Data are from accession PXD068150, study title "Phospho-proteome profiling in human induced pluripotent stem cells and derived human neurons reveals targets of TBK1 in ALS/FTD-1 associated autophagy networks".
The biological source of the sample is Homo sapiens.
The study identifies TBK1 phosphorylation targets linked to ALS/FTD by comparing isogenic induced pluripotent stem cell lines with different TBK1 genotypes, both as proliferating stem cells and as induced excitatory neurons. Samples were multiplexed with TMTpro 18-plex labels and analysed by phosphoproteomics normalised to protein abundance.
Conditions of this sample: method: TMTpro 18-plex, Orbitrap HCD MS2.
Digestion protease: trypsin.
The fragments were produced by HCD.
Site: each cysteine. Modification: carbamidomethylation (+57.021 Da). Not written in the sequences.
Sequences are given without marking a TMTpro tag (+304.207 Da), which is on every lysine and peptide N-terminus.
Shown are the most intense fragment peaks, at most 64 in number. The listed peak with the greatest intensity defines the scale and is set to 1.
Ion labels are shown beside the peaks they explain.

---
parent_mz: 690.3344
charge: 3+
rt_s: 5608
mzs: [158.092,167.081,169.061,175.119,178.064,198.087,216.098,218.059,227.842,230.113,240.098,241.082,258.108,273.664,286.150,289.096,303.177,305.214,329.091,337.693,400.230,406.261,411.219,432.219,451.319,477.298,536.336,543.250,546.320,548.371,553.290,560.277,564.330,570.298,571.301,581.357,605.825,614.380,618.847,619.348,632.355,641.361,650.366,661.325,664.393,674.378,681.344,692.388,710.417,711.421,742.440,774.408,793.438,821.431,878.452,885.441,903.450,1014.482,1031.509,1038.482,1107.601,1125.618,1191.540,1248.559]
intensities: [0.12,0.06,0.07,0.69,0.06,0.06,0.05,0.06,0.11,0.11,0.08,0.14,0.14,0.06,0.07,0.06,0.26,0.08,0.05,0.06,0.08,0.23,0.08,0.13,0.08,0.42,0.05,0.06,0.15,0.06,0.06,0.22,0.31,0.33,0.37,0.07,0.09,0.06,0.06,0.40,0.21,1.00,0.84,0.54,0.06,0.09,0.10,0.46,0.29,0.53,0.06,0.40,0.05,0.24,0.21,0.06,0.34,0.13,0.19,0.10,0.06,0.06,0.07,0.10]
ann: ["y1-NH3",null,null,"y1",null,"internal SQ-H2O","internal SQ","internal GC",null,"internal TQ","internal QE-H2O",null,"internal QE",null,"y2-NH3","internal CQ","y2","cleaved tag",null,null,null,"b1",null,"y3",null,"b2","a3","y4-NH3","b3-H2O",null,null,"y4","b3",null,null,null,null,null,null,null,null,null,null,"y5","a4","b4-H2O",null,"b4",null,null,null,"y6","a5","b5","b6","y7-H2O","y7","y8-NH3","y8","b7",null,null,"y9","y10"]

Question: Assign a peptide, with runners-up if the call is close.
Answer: TASQEGCQELTQEQR
Probability: 99%

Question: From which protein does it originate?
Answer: Peroxisomal ATPase PEX1 (PEX1, O43933), residues 1179 to 1193.